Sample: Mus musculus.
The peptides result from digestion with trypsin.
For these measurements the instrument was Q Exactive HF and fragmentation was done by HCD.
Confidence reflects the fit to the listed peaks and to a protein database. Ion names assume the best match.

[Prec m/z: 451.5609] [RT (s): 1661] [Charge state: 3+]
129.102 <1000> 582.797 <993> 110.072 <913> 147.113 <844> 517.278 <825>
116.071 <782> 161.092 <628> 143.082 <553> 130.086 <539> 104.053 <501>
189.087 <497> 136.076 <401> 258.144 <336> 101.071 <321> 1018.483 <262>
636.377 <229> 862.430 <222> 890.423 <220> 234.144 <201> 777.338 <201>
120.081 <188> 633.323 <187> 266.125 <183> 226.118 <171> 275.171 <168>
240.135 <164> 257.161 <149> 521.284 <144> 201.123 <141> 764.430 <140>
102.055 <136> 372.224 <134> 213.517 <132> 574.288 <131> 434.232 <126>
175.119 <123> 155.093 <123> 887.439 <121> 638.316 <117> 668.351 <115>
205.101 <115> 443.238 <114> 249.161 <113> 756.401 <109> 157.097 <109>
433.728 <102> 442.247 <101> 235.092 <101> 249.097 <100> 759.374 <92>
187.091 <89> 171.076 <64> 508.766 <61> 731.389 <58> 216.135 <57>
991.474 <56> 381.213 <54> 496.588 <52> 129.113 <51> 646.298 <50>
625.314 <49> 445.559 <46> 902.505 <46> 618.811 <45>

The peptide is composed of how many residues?
Peptide length = 11 residues.

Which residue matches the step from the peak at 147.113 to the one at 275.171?
The two peaks differ by 128.058; this matches glutamine (Q), residue mass 128.059.

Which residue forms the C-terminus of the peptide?
K, lysine.

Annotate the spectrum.
immonium Q (101.071); immonium E (102.055); immonium M (104.053); y1-H2O (129.102); immonium R (129.113); y1-NH3 (130.086); y1 (147.113); a2 (161.092); b2-H2O (171.076); b2 (189.087); y2-H2O (257.161); y2-NH3 (258.144); y2 (275.171); y7-NH3^2 (443.238); parent-H2O^3 (445.559); y8-NH3^2 (508.766); y8^2 (517.278); y9-NH3^2 (574.288); y9^2 (582.797); y10^2 (633.323); y7 (902.505)

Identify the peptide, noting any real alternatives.
STMMTREQIQK - 0.99
Probable co-eluting peptide: HQLAAFSK, 2+, precursor 451.25. Ions: y2 (234.144); b2 (266.125); y3 (381.213); b5 (521.284); b6 (668.351); y7 (764.430)